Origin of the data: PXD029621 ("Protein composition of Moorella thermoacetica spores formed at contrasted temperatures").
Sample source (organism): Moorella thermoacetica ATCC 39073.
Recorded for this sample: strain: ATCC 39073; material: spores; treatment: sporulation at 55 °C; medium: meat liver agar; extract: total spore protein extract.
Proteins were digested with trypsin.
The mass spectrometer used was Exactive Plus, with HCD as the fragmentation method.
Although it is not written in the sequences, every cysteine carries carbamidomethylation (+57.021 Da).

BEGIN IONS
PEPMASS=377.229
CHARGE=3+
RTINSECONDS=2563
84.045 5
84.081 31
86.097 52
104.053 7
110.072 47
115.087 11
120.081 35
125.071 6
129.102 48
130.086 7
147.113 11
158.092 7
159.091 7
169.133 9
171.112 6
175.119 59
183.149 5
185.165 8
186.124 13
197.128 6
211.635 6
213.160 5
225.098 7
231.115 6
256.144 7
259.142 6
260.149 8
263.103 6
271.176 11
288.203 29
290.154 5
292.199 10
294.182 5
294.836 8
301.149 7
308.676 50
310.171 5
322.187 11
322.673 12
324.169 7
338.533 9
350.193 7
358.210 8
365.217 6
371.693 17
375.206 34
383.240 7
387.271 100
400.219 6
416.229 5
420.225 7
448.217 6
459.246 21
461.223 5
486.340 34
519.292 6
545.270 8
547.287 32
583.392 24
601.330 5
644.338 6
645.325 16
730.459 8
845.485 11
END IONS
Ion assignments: y1 +R = 175.119 | y2 +L = 288.203 | y3 +V = 387.271 | y4 +V = 486.340 | y5 +P = 583.392 | y5++ = 292.199 | y6 +F = 730.459 | y7 +D = 845.485 | b4 = 400.219 | b5 +F = 547.287 | b6 +P = 644.338 | b6++ = 322.673 | y1-NH3 = 158.092 | y2-NH3 = 271.176 | a2 = 129.102 | a5 = 519.292 | internal PV-CO = 169.133 | internal VL-CO = 185.165 | internal GK = 186.124 | internal PV = 197.128 | internal VL = 213.160 | internal DF = 263.103 | internal GKD = 301.149 | internal GKDF = 448.217 | Imm-K-NH3 = 84.081 | Imm-L/I = 86.097 | Imm-F = 120.081
Sequence: VGKDFPVVLR
Reliability: firm, 99%
Modified residues: none
Elemental formula: C53H88N14O13
Share of listed intensity explained: 59%
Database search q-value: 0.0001
Precursor neutral mass: 1128.665 Da